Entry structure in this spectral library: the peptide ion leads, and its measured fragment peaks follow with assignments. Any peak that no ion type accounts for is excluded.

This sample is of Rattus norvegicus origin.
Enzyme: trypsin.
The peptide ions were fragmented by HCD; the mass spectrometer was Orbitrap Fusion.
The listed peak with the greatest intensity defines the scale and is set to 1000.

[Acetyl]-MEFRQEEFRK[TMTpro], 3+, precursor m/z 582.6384
120.081:1000 [imm. F], 146.064:537 [a1], 174.059:657 [b1], 303.101:394 [b2],
305.215:534 [tag ion], 377.749:370 [y3++], 451.320:400 [y1], 590.395:126 [y2-NH3],
606.271:342 [b4], 648.297:127 [b9++], 835.378:332 [a6], 863.372:518 [b6],
964.420:394 [a7], 992.415:655 [b7]
Probability: 0.99

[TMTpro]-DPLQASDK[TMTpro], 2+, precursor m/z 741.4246
183.149:37 [int(PL-CO)], 211.144:23 [int(PL)], 305.214:152 [tag ion], 339.202:72 [int(PLQ)],
410.239:24 [int(PLQA)], 420.241:1000 [b1], 451.320:410 [y1], 517.295:36 [b2],
566.346:102 [y2], 602.384:54 [a3], 612.299:36 [int(PLQASD)], 630.377:86 [b3],
635.367:11 [y3-H2O], 653.379:137 [y3], 706.405:12 [y4-H2O], 724.416:140 [y4],
730.441:35 [a4], 758.436:106 [b4], 829.473:58 [b5], 834.461:23 [y5-H2O],
835.446:44 [y5-NH3], 852.474:55 [y5], 916.505:18 [b6], 965.558:16 [y6],
1031.531:50 [b7], 1044.599:17 [y7-H2O], 1062.611:229 [y7]
Probability: 0.99

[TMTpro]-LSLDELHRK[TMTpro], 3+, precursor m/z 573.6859
305.214:908 [tag ion], 364.230:187 [y3-NH3++], 390.304:418 [a1], 418.299:738 [b1],
429.286:297 [y4++], 451.320:781 [y1], 493.807:1000 [y5++], 505.331:251 [b2],
536.296:141 [int(ELHR)], 590.398:268 [y2-NH3], 618.417:158 [b3], 727.458:153 [y3-NH3],
733.442:955 [b4], 862.485:491 [b5], 975.569:254 [b6], 1301.750:190 [y8]
Probability: 0.99

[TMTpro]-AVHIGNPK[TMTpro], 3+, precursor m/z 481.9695
171.113:17 [int(IG)], 223.156:32 [int(HI-CO)], 237.135:27 [int(VH)], 251.151:30 [int(HI)],
274.690:59 [y2++], 305.215:162 [tag ion], 306.693:179 [b3++], 348.257:70 [a1],
376.252:476 [b1], 391.746:24 [b5++], 422.215:17 [int(HIGN)], 447.325:109 [a2],
451.320:215 [y1], 475.320:1000 [b2], 548.373:401 [y2], 584.385:94 [a3],
612.379:192 [b3], 662.416:11 [y3], 719.438:71 [y4], 896.527:13 [b6]
Probability: 0.99

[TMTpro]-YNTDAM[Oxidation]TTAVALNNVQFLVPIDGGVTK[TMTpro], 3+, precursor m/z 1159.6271
120.081:286 [imm. F], 183.149:488 [int(PI-CO)], 211.145:139 [int(PI)], 228.134:135 [int(LN)],
229.094:392 [int(NN)], 248.139:173 [int(QF-CO)], 276.135:110 [int(QF)], 305.214:314 [tag ion],
326.171:178 [int(PID)], 328.161:187 [int(NNV)], 389.217:205 [int(QFL)], 451.320:1000 [y1],
468.277:155 [b1], 545.827:128 [y8++], 552.368:712 [y2], 582.320:282 [b2],
651.436:103 [y3], 683.368:195 [b3], 765.480:674 [y5], 798.394:761 [b4],
869.431:460 [b5], 880.505:261 [y6], 952.469:170 [b6-CH4SO], 1016.468:214 [b6],
1072.632:127 [y8-H2O], 1090.643:871 [y8], 1117.514:174 [b7], 1189.712:112 [y9],
1190.711:120 [y9 isotope], 1289.595:141 [b9]
Probability: 0.99

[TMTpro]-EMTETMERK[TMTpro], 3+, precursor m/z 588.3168
305.214:767 [tag ion], 406.263:230 [a1], 434.257:848 [b1], 451.320:1000 [y1],
484.780:155 [y5++], 485.281:156 [y5++ isotope], 565.297:279 [b2], 590.394:176 [y2-NH3],
607.423:105 [y2], 648.337:122 [b3-H2O], 665.347:113 [y8++], 666.348:254 [b3],
719.437:164 [y3-NH3], 767.393:134 [a4], 795.388:401 [b4], 896.438:137 [b5],
1198.646:132 [y7]
Probability: 0.99